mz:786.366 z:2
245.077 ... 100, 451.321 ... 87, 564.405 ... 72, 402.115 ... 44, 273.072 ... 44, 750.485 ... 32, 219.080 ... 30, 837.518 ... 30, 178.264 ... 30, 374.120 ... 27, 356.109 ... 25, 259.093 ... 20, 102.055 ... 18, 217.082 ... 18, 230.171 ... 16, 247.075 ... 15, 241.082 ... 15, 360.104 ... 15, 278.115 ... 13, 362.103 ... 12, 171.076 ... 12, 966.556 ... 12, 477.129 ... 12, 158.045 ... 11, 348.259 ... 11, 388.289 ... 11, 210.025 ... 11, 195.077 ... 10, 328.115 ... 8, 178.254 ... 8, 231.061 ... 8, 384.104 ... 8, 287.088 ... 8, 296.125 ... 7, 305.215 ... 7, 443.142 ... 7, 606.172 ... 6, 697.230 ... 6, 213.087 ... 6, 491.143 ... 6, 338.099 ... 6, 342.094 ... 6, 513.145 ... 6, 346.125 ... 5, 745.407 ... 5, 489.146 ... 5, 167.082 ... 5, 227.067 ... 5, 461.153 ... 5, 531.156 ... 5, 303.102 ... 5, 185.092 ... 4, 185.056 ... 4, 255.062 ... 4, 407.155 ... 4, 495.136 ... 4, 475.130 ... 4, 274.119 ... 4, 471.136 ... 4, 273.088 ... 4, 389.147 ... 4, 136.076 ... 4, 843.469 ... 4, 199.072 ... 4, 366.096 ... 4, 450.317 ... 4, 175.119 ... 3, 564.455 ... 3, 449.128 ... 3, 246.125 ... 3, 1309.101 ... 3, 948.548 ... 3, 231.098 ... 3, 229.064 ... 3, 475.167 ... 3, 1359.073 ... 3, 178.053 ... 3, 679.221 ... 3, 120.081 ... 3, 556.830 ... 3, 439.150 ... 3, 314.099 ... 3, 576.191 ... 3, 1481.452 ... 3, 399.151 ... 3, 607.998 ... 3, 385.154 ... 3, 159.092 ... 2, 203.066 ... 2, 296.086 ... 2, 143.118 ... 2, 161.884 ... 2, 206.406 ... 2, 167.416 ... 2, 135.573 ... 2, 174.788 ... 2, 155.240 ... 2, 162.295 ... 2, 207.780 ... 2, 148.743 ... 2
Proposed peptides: {"DMDDEESWIK(tmtpro)": "99%"}
Monoisotopic mass: 1570.7146 Da | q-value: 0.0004 | Source protein: Spectrin alpha chain, non-erythrocytic 1 (Sptan1, P16546) | Protein positions: 1772-1781 | Organism: Mus musculus | Neutral mass: 1570.717 Da | Residues the ladder does not order: D1-M2
Peak assignments: 102.06 [imm E], 159.09 [imm W], 219.08 [a2], 229.06 [b2-H2O], 247.08 [b2], 305.22 [tag ion], 328.12 [int(EES-H2O)], 342.09 [int(DDE-H2O)], 346.13 [int(EES)], 356.11 [int(DEE-H2O)], 360.10 [int(DDE)], 362.10 [b3], 374.12 [int(DEE)], 451.32 [y1], 461.15 [int(DEES)], 477.13 [b4], 489.15 [int(DDEE)], 491.14 [int(MDDE)], 564.41 [y2], 606.17 [b5], 750.49 [y3], 837.52 [y4], 948.55 [y5-H2O], 966.56 [y5]

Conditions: The specimen is from Mus musculus. Sample details: material: heart. For digestion, trypsin was used. These are HCD spectra acquired on Orbitrap Fusion Lumos.